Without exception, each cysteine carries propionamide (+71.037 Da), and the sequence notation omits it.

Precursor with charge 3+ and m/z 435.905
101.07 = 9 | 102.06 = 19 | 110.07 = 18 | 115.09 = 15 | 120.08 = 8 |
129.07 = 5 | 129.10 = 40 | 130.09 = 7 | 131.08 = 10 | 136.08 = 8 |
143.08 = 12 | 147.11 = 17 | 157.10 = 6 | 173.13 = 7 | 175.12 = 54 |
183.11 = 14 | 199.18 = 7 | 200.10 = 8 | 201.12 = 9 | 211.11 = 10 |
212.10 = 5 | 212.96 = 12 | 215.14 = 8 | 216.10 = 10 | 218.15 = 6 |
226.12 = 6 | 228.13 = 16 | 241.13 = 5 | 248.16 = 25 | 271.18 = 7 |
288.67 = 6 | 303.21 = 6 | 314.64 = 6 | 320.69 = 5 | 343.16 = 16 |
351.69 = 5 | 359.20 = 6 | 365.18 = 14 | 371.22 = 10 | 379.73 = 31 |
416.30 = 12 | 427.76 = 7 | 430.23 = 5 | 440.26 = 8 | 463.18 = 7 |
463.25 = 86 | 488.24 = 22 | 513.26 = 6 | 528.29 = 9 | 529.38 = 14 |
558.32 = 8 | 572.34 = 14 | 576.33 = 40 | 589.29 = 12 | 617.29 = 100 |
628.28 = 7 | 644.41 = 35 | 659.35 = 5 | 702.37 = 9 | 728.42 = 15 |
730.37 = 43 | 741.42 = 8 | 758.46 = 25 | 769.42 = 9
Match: TRTEELISQTK
Confidence: 99%
Backbone bonds with an ion: 7 of 10
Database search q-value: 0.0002
Taxon: Bos taurus
Order taken from the database: T1-T3, S8-Q9
Peak identities: 147.11 y1 | 248.16 y2 | 463.25 y4 | 576.33 y5 | 288.67 y5^2+ | 359.20 b3 | 488.24 b4 | 617.29 b5 | 730.37 b6 | 129.10 y1-H2O | 130.09 y1-NH3 | 558.32 y5-H2O | 241.13 b2-NH3 | 589.29 a5 | 702.37 a6 | 430.23 parent-NH3^3+ | 101.07 immonium Q | 102.06 immonium E
Probable co-eluting peptide: LNDLIKR [z=2] - 175.12 y1 | 228.13 b2 | 303.21 y2 | 343.16 b3 | 416.30 y3 | 529.38 y4 | 644.41 y5

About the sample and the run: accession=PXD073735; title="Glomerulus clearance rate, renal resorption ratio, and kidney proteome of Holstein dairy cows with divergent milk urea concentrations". Species: Bos taurus. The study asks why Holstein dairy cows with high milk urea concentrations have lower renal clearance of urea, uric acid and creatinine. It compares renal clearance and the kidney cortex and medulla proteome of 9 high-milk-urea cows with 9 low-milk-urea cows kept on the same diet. The sample: strain: German Holstein; material: kidney cortex and medulla; medium: total mixed ration, 15% crude protein. The peptides come from proteins digested with trypsin. Data acquired on Q Exactive HF.